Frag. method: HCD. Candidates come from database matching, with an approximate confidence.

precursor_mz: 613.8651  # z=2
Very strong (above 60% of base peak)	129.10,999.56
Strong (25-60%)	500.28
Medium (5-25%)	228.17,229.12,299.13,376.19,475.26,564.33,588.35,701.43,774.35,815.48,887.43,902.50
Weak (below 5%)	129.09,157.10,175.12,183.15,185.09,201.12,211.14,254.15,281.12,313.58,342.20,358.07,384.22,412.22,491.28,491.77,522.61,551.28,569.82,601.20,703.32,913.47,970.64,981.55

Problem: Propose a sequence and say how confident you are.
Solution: VKPSNILVNSR, 99%

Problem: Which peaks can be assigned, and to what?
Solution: 157.10 [int PS-CO] | 175.12 [y1] | 185.09 [int PS] | 211.14 [b2-NH3] | 228.17 [b2] | 281.12 [int PSN-H2O] | 299.13 [int PSN] | 376.19 [y3] | 412.22 [int PSNI] | 475.26 [y4] | 491.28 [y9-H2O++] | 491.77 [y9-NH3++] | 500.28 [y9++] | 564.33 [y10++] | 588.35 [y5] | 701.43 [y6] | 815.48 [y7] | 902.50 [y8] | 981.55 [y9-H2O] | 999.56 [y9]

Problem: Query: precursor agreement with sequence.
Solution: The theoretical value, m/z 613.8644, yields a relative error of +1.1 ppm.

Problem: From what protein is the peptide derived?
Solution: Dual specificity mitogen-activated protein kinase kinase 1 (MAP2K1, Q02750), residues 191 to 201; it is shared, with other genes numbering 1.